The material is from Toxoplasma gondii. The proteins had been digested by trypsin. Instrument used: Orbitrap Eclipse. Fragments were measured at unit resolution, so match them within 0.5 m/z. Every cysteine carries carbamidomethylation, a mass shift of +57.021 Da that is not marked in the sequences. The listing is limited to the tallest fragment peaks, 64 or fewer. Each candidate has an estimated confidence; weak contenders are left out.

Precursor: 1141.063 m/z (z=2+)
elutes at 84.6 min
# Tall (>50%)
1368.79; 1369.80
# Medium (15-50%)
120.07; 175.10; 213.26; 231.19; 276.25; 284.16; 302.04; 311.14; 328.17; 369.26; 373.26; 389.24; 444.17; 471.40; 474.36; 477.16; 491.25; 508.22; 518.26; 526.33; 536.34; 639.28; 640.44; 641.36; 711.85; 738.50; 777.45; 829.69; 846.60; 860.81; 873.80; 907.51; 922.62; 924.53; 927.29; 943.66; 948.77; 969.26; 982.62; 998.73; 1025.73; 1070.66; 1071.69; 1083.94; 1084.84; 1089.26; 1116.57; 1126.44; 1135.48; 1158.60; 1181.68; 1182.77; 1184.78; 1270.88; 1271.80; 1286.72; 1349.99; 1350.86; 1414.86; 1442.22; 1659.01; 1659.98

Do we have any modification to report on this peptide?
No, none to report.

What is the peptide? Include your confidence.
FTEASSPFQQSFADVIHLEK - 99%

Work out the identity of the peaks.
231.19 -> b2-18; 276.25 -> y2; 389.24 -> y3; 508.22 -> a5 or y4-18; 518.26 -> b5-18; 526.33 -> y4; 536.34 -> b5; 639.28 -> y5; 738.50 -> y6; 873.80 -> y15^2; 907.51 -> y8-17; 924.53 -> y8; 1071.69 -> y9; 1158.60 -> y10; 1286.72 -> y11; 1414.86 -> y12; 1659.01 -> y14; 1659.98 -> y14 isotope

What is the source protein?
Uncharacterized protein (TGME49_289990, S8G8D8), residues 558 to 577.

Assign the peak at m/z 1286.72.
m/z 1286.72 is identified as y11, representing the last 11 residues (QSFADVIHLEK), charge 1+.

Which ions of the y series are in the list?
y2, y3, y4, y5, y6, y8, y9, y10, y11, y12, y14 and y15.

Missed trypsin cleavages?
Missed sites: 0.